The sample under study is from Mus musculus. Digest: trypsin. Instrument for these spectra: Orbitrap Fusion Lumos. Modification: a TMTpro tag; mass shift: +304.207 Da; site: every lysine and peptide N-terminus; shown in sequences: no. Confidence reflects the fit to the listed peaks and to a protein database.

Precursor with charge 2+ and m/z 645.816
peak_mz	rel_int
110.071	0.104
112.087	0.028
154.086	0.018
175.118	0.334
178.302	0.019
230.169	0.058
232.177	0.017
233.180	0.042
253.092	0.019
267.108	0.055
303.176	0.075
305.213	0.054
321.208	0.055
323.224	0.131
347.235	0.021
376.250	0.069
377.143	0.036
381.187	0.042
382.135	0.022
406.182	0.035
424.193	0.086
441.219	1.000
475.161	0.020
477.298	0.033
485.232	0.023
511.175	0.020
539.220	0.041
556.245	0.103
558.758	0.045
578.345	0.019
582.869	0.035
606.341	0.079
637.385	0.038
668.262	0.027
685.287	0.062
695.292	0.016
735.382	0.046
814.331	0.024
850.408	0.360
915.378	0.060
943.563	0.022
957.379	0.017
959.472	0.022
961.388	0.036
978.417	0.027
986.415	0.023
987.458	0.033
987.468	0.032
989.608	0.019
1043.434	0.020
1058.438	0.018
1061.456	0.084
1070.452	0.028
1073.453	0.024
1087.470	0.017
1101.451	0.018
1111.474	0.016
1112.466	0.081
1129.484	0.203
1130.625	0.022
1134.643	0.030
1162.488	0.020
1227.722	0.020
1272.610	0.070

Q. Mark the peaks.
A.
  175.118 y1 +R
  441.219 y3 +HE
  556.245 y4 +D
  685.287 y5 +E
  814.331 y6 +E
  915.378 y7 +T
  376.250 b1 +A
  477.298 b2 +T
  606.341 b3 +E
  735.382 b4 +E
  850.408 b5 +D
  987.468 b6 +H
  558.758 b7^2+ +E
  424.193 y3-NH3
  539.220 y4-NH3
  668.262 y5-NH3
  485.232 b6-H2O^2+
  578.345 a3
  959.472 a6
  253.092 int DH
  267.108 int HE
  382.135 int EDH
  511.175 int EEDH
  110.071 H immonium
  112.087 R-NH3 immonium
  305.213 tag ion

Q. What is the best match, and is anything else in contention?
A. ATEEDHER
Posterior probability: 0.99

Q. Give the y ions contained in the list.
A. y1, y3, y4, y5, y6 and y7.

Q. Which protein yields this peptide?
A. ELKS/Rab6-interacting/CAST family member 1 (Erc1, Q99MI1), residues 325 to 332.

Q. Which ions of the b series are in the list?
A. b1, b2, b3, b4, b5, b6 and b7.

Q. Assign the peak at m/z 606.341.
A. The ion observed at m/z 606.341 is b3. It represents the first 3 residues (ATE), charge 1+.